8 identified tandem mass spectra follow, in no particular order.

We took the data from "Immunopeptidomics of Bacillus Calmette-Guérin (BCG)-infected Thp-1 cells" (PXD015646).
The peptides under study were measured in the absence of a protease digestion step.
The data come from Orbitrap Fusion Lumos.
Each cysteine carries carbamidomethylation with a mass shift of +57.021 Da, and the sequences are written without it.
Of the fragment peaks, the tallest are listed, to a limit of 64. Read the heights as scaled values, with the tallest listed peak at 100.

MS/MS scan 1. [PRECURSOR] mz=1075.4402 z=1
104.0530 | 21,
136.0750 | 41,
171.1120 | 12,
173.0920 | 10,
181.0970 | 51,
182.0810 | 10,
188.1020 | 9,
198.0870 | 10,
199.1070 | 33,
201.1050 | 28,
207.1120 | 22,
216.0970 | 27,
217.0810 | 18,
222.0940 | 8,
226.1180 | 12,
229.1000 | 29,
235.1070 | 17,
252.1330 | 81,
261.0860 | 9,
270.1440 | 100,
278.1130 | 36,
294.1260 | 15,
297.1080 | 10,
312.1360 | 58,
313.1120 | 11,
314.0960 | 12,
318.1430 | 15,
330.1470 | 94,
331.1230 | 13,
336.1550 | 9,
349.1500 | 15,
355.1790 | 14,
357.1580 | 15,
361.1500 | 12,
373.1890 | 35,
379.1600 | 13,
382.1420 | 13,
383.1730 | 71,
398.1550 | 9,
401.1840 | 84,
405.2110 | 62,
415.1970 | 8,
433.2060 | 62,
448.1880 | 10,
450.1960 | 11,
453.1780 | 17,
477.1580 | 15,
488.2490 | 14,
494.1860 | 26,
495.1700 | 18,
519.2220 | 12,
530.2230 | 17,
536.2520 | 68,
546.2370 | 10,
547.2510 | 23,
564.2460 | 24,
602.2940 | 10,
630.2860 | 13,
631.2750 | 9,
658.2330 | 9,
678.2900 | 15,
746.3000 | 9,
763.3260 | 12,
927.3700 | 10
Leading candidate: MPTAYNTDY
Assignment confidence: secure, 99%
Close rivals: -
Modifications: none
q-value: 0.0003
Measured neutral mass: 1074.433 Da
Interpreted peaks: int PTA = 270.1440 | b3 = 330.1470 | b4 = 401.1840 | int PTA-H2O = 252.1330 | b4-H2O = 383.1730 | a5 = 536.2520 | int PTAY = 433.2060 | imm(Y) = 136.0750 | a4 = 373.1890 | b2 = 229.1000 | a2 = 201.1050 | y4-H2O = 494.1860 | b5 = 564.2460 | int PTAYN = 547.2510 | imm(M) = 104.0530 | y4-NH3 = 495.1700 | int AYN = 349.1500 | int TAY-H2O = 318.1430 | b6 = 678.2900 | int YNT = 379.1600 | int NTD = 331.1230 | int YNT-H2O = 361.1500 | int TAYN = 450.1960 | int NTD-H2O = 313.1120 | y1 = 182.0810 | y2 = 297.1080 | b5-H2O = 546.2370 | y8-NH3 = 927.3700 | y6 = 746.3000 | y5-NH3 = 658.2330 | y3 = 398.1550 | int TAY = 336.1550

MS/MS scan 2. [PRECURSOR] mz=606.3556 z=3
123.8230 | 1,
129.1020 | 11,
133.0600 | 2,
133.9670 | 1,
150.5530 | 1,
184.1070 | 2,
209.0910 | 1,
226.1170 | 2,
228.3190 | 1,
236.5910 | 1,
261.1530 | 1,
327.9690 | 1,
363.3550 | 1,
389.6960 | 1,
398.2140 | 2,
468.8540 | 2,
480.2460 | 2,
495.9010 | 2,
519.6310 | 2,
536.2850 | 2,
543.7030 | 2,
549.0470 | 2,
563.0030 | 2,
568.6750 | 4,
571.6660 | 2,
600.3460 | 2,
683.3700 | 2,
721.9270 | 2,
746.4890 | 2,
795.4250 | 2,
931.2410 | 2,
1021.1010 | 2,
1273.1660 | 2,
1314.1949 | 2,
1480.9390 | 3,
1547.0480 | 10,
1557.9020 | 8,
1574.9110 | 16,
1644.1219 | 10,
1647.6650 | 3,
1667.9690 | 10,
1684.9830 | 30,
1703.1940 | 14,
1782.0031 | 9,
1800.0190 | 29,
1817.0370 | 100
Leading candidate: NKSTRAHYLKKTKKN
Assignment confidence: probable, 90%
Close rivals: -
Modifications: none
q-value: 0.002
Measured neutral mass: 1816.045 Da
Interpreted peaks: precursor = 1817.0370 | b14 = 1684.9830 | y13 = 1574.9110 | b14-NH3 = 1667.9690 | y13-NH3 = 1557.9020 | b7++ = 398.2140 | b10++ = 600.3460 | y6 = 746.4890 | b2-NH3 = 226.1170 | b9++ = 536.2850 | b7 = 795.4250 | y1 = 133.0600 | y2 = 261.1530 | b7-NH3++ = 389.6960

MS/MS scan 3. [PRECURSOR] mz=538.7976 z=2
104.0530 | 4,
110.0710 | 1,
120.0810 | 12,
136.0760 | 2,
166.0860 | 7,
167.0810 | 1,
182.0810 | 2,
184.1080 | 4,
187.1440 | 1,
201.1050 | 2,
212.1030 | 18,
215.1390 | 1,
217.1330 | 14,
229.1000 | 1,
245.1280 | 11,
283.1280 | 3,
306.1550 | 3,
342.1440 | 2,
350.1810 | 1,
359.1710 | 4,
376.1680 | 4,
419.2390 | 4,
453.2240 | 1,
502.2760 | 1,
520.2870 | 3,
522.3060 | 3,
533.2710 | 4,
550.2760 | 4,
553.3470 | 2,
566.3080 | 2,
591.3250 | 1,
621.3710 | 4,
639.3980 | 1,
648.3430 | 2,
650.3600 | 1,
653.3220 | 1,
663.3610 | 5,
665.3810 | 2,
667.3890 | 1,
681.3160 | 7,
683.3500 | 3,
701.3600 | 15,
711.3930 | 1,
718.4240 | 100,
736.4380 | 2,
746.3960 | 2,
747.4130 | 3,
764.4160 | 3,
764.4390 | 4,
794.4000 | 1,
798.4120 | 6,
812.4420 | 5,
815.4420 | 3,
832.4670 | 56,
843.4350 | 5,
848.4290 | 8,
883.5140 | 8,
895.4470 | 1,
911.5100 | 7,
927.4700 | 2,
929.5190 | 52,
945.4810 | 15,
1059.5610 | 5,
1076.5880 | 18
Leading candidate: FPNPVRTVF
Assignment confidence: secure, 99%
Close rivals: -
Modifications: none
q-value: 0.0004
Measured neutral mass: 1075.581 Da
Interpreted peaks: y6 = 718.4240 | y7 = 832.4670 | y8 = 929.5190 | precursor = 1076.5880 | int PN = 212.1030 | a2 = 217.1330 | imm(F) = 120.0810 | b2 = 245.1280 | a8 = 883.5140 | y1 = 166.0860 | b8 = 911.5100 | b7 = 812.4420 | b3 = 359.1710 | y5 = 621.3710 | int PN-CO = 184.1080 | y7-NH3 = 815.4420 | y4 = 522.3060 | b3-NH3 = 342.1440 | int PVRTV = 553.3470 | b6 = 711.3930

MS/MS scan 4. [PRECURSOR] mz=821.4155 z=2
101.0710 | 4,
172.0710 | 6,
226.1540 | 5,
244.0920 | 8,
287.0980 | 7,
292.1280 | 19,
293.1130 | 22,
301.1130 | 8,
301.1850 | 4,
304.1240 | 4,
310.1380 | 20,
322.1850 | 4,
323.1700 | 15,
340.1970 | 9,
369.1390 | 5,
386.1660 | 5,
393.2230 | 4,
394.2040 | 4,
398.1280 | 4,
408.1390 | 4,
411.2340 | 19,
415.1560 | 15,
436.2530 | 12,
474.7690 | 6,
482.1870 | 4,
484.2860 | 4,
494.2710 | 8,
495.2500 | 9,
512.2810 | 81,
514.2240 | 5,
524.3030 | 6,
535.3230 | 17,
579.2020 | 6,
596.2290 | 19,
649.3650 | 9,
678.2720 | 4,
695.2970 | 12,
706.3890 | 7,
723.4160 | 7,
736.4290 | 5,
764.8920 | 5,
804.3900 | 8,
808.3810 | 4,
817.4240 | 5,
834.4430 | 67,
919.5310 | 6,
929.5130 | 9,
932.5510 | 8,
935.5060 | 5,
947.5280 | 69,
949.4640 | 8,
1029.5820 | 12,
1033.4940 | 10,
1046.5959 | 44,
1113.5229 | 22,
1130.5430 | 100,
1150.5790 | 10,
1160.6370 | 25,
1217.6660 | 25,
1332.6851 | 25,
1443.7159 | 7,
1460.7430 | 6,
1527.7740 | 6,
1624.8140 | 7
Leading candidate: NPKATPPQIVNGDQY
Assignment confidence: secure, 99%
Close rivals: -
Modifications: none
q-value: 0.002
Measured neutral mass: 1640.816 Da
Interpreted peaks: y10 = 1130.5430 | b5 = 512.2810 | b9 = 947.5280 | b8 = 834.4430 | b10 = 1046.5959 | b11 = 1160.6370 | b12 = 1217.6660 | b13 = 1332.6851 | y2-NH3 = 293.1130 | y10-NH3 = 1113.5229 | y2 = 310.1380 | b4 = 411.2340 | y5 = 596.2290 | y2-H2O = 292.1280 | int PPQIV = 535.3230 | int NGDQ = 415.1560 | b3-NH3 = 323.1700 | int PPQI = 436.2530 | y6 = 695.2970 | y9 = 1033.4940 | int PPQIVN = 649.3650 | b5-NH3 = 495.2500 | b9-H2O = 929.5130 | b3 = 340.1970 | int GDQ = 301.1130 | b5-H2O = 494.2710 | int DQ = 244.0920 | b14-NH3 = 1443.7159 | b7 = 706.3890 | int NGD = 287.0980 | y14 = 1527.7740 | b14 = 1460.7430 | int NG = 172.0710 | a9 = 919.5310 | y5-NH3 = 579.2020 | int VNGD = 386.1660 | int PK = 226.1540 | b8-NH3 = 817.4240 | y4 = 482.1870 | b3-H2O = 322.1850 | b4-H2O = 393.2230 | a5 = 484.2860 | int KAT = 301.1850 | y7 = 808.3810 | imm(Q) = 101.0710 | y6-NH3 = 678.2720 | b4-NH3 = 394.2040 | y3-NH3 = 408.1390

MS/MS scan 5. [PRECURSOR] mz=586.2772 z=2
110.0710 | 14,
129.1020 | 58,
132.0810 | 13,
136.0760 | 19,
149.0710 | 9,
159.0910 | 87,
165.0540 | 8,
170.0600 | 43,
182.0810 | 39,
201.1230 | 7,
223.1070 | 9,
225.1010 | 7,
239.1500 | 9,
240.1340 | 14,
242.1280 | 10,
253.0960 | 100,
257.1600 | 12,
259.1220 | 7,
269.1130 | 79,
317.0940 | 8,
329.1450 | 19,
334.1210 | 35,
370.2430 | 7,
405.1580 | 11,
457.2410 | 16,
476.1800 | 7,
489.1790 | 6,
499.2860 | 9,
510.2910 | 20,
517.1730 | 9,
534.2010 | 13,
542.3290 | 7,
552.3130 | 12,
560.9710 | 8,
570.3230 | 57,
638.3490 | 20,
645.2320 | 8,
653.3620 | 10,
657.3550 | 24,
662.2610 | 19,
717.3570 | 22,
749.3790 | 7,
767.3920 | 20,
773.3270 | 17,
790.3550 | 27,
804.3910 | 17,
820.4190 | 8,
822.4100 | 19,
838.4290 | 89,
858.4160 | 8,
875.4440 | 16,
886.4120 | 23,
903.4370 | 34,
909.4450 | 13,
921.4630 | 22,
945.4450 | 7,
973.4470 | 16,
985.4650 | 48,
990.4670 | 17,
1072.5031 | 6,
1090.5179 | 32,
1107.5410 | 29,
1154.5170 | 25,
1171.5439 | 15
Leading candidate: WM[Oxidation]AEQKISY
Assignment confidence: secure, 99%
Close rivals: -
Modifications: oxidation on M2
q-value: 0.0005
Measured neutral mass: 1170.540 Da
Interpreted peaks: y7 = 838.4290 | imm(W) = 159.0910 | y2 = 269.1130 | y8 = 985.4650 | y1 = 182.0810 | b2 = 334.1210 | b7 = 903.4370 | b6 = 790.3550 | b7-NH3 = 886.4120 | y8-CH4SO = 921.4630 | y5 = 638.3490 | y4 = 510.2910 | y6 = 767.3920 | int AEQ = 329.1450 | imm(Y) = 136.0760 | b5 = 662.2610 | b8 = 990.4670 | b6-NH3 = 773.3270 | int AEQK = 457.2410 | b8-NH3 = 973.4470 | a7 = 875.4440 | precursor = 1171.5439 | b4 = 534.2010 | int QK = 257.1600 | b3 = 405.1580 | int EQKI = 499.2860 | y7-H2O = 820.4190 | b5-NH3 = 645.2320 | int QKI = 370.2430 | int IS = 201.1230 | y6-H2O = 749.3790 | int M[Oxidation]AEQ = 476.1800

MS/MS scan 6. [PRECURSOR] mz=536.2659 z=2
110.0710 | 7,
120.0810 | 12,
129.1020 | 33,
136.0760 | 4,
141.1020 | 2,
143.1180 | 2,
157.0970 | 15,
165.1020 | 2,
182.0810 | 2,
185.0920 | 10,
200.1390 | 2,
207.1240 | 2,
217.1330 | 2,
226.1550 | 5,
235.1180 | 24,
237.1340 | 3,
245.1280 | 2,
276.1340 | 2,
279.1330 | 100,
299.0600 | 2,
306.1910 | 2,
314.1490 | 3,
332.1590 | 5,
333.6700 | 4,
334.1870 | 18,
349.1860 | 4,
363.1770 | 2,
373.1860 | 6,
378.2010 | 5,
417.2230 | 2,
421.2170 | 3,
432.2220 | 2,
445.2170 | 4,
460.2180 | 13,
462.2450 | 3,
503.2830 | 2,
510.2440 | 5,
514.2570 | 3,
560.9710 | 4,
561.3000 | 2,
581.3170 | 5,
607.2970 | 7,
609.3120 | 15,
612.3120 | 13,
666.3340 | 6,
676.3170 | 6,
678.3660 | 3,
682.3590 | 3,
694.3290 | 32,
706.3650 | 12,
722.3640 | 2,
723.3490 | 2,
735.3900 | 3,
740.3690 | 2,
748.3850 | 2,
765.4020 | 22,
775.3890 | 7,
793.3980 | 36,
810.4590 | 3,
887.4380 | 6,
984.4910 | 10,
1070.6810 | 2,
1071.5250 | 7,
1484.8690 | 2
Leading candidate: SPFQPHVPY
Assignment confidence: secure, 99%
Close rivals: -
Modifications: none
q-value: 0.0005
Measured neutral mass: 1070.517 Da
Interpreted peaks: y2 = 279.1330 | b7 = 793.3980 | b6 = 694.3290 | int PH = 235.1180 | a7 = 765.4020 | int PHV = 334.1870 | a2 = 157.0970 | y5 = 612.3120 | b4 = 460.2180 | int PFQPHV = 706.3650 | imm(F) = 120.0810 | b2 = 185.0920 | y8 = 984.4910 | precursor = 1071.5250 | b7-H2O = 775.3890 | int PFQPH = 607.2970 | imm(H) = 110.0710 | a6 = 666.3340 | y7 = 887.4380 | int PFQ = 373.1860 | b6-H2O = 676.3170 | b3 = 332.1590 | y3 = 378.2010 | int FQPH = 510.2440 | imm(Y) = 136.0760 | int HV = 237.1340 | int QPHV = 462.2450 | b3-H2O = 314.1490 | int FQ = 276.1340 | int PF-CO = 217.1330 | y6 = 740.3690 | int PH-CO = 207.1240 | int PF = 245.1280 | int QPH = 363.1770 | a4 = 432.2220 | y6-NH3 = 723.3490 | y1 = 182.0810

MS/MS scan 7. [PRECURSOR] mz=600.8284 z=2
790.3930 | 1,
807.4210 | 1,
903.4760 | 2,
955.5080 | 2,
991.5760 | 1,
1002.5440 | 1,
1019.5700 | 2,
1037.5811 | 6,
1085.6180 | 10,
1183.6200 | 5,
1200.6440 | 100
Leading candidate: DLHRERIVY
Assignment confidence: probable, 90%
Close rivals: -
Modifications: none
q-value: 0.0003
Measured neutral mass: 1199.642 Da
Interpreted peaks: precursor = 1200.6440 | y8 = 1085.6180 | b8 = 1019.5700 | b7-NH3 = 903.4760 | y7-NH3 = 955.5080 | b8-NH3 = 1002.5440 | a8 = 991.5760 | b6-NH3 = 790.3930 | b6 = 807.4210

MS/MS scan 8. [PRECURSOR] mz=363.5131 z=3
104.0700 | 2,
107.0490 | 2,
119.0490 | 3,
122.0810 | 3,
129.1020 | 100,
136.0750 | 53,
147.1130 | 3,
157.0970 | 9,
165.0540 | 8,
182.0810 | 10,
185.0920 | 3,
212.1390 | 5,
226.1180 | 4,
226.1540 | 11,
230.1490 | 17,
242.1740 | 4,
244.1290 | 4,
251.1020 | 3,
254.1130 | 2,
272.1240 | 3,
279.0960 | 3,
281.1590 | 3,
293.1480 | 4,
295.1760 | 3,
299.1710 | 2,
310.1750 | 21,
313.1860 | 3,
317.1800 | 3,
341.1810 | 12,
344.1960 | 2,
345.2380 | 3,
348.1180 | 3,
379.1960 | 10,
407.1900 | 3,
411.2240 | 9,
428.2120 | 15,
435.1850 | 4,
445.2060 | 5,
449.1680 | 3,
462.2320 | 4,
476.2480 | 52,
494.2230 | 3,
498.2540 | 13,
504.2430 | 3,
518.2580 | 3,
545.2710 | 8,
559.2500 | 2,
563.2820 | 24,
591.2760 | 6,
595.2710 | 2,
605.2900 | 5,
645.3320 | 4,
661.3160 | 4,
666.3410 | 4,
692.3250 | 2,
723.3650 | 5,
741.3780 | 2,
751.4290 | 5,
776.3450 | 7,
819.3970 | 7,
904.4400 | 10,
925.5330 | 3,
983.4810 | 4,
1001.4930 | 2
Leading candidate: SPKDYSTKY
Assignment confidence: secure, 99%
Close rivals: -
Modifications: none
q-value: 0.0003
Measured neutral mass: 1087.517 Da
Interpreted peaks: imm(Y) = 136.0750 | a5 = 563.2820 | y2 = 310.1750 | b4 = 428.2120 | y4 = 498.2540 | int PKD = 341.1810 | y7 = 904.4400 | y1 = 182.0810 | y3 = 411.2240 | b3++ = 157.0970 | y6 = 776.3450 | b5 = 591.2760 | y2-NH3 = 293.1480 | y5 = 661.3160 | y8-H2O = 983.4810 | b3-H2O = 295.1760 | int KDYS = 494.2230 | int PKDY = 504.2430 | b2 = 185.0920 | int KDY = 407.1900 | b3 = 313.1860 | int STK = 317.1800 | int STK-H2O = 299.1710 | y8 = 1001.4930 | int PKDYST = 692.3250